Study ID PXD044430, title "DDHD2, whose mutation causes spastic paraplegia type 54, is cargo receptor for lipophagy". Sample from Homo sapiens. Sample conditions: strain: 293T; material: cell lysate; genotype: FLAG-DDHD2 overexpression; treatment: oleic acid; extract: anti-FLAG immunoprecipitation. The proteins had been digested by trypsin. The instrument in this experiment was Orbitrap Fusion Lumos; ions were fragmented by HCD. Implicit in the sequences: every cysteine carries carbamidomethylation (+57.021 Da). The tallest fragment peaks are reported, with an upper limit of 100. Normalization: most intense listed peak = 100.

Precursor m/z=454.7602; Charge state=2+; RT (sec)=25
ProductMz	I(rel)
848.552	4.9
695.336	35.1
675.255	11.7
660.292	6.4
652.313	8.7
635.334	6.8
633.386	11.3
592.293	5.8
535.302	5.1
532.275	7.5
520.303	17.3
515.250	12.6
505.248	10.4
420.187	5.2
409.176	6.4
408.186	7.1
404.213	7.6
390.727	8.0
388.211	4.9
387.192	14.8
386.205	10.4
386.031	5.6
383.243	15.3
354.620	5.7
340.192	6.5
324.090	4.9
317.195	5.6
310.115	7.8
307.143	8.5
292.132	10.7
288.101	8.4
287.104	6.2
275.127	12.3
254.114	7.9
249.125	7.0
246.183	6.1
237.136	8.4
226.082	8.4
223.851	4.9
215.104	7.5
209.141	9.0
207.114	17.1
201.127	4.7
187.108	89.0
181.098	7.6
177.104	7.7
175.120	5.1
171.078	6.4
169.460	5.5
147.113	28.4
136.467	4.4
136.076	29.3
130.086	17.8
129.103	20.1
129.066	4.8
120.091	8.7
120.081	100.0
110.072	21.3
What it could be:
  AGFLHHVK	99%
Mods: none; Calculated mass: 907.5028 Da; Precursor error: +3.3 ppm; Backbone bonds with an ion: 6 of 7; Source protein: Ankyrin repeat and LEM domain-containing protein 2 (ANKLE2, Q86XL3); Residues: 547-554; Measured neutral mass: 907.506 Da; Order taken from the database: A1-G2
Fragment assignments: 120.08 is immonium F; 147.11 is y1; 110.07 is immonium H; 129.10 is y1-H2O; 130.09 is y1-NH3; 520.30 is y4; 383.24 is y3; 633.39 is y5; 390.73 is y6^2; 246.18 is y2; 317.20 is y5^2; 388.21 is internal LHH; 129.07 is b2